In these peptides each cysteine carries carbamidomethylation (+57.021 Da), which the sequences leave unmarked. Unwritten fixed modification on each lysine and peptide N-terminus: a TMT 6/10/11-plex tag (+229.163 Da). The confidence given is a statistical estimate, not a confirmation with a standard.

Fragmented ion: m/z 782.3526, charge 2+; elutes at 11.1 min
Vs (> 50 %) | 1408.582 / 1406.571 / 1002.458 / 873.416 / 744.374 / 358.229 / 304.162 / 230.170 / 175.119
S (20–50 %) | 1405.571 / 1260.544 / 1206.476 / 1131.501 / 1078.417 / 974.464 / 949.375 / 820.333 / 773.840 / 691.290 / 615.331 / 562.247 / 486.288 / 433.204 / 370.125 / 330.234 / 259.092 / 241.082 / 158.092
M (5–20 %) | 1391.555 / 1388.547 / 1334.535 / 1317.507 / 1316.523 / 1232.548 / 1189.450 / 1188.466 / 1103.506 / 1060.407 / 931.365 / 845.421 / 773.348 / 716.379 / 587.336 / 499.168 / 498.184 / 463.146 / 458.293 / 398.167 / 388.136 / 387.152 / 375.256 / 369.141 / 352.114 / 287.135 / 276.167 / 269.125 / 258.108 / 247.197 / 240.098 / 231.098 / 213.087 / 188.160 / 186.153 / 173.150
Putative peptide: QQEEEEEEER (prob. 99%)
Mods: only the fixed ones
Theoretical neutral mass: 1562.6899 Da
Mass error: +0.5 ppm
Intensity explained: 78%
Backbone bonds with an ion: 9 of 9
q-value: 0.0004
Protein match: Chromogranin-A (Chga, P10354)
Position in protein: 342-351
Measured neutral mass: 1562.691 Da
Residues whose order the peaks leave open: none
Assignments: {"158.092": "y_1-NH3", "175.119": "y_1", "230.170": "intact tag", "231.098": "int(EE-CO)", "240.098": "int(QE-H2O)", "241.082": "int(EE-H2O)", "258.108": "int(QE)", "259.092": "int(EE)", "287.135": "y_2-NH3", "304.162": "y_2", "330.234": "a_1", "358.229": "b_1", "369.141": "int(QEE-H2O)", "370.125": "int(EEE-H2O)", "387.152": "int(QEE)", "388.136": "int(EEE)", "433.204": "y_3", "458.293": "a_2", "486.288": "b_2", "562.247": "y_4", "587.336": "a_3", "615.331": "b_3", "691.290": "y_5", "716.379": "a_4", "744.374": "b_4", "773.348": "parent-H2O 2+", "773.840": "parent-NH3 2+", "820.333": "y_6", "845.421": "a_5", "873.416": "b_5", "931.365": "y_7-H2O", "949.375": "y_7", "974.464": "a_6", "1002.458": "b_6", "1060.407": "y_8-H2O", "1078.417": "y_8", "1103.506": "a_7", "1131.501": "b_7", "1188.466": "y_9-H2O", "1189.450": "y_9-NH3", "1206.476": "y_9", "1232.548": "a_8", "1260.544": "b_8"}

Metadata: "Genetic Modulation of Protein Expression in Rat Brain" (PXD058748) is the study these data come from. The material is from Rattus norvegicus. Conditions of this sample: material: whole brain. The sample was digested using trypsin. Instrument = Orbitrap Fusion; fragmentation = HCD.